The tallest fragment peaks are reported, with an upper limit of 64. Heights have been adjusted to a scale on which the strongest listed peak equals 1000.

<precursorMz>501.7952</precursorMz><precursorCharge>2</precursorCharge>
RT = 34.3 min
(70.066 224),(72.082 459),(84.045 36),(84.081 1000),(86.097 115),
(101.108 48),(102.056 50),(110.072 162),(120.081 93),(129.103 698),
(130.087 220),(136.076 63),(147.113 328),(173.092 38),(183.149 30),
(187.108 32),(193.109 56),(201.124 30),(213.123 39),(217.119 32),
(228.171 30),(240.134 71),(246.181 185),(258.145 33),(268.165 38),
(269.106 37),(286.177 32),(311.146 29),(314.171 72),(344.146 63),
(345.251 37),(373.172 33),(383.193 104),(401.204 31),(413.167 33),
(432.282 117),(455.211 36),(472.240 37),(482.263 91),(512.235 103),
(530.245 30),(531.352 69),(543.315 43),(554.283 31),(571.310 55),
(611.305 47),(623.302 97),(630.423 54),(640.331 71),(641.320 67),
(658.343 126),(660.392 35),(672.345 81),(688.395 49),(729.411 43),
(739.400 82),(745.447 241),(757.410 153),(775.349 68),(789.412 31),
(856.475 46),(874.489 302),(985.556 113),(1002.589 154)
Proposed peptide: KEDVVSVVK
How sure: confident
Close rivals: nothing close
Molecular formula: C44H79N11O15; Theoretical neutral mass: 1001.5757 Da; Error: +0.1 ppm; Bonds covered: 8 of 8; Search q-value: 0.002; Protein: Matrix metalloproteinase-20 (MMP20, O60882); Position in protein: 468-476; Observed mass: 1001.576 Da; Order not fixed by the main ion series: none
Fragment annotation:
84.08  imm. K-NH3
129.10  y1-H2O
72.08  imm. V
147.11  y1
874.49  y8
745.45  y7
130.09  y1-NH3
246.18  y2
1002.59  precursor
757.41  b7
658.34  b6
432.28  y4
739.40  b7-H2O
314.17  DVV internal
240.13  b2-H2O
640.33  b6-H2O
531.35  y5
641.32  b6-NH3
344.15  EDV internal
571.31  b5
630.42  y6
102.06  imm. E
101.11  a1
856.48  b8
543.32  a5
729.41  a7
268.17  VVS-H2O internal
472.24  b4
345.25  y3
84.05  imm. E-H2O
455.21  b4-NH3
258.15  b2
373.17  b3
187.11  VS internal
286.18  VVS internal
554.28  b5-NH3
401.20  DVVS internal
228.17  y2-H2O

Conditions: The sample is from Homo sapiens. Experimental condition: material: tooth enamel (archaeological remains). The peptides were analyzed without enzymatic digestion. Spectra from Q Exactive.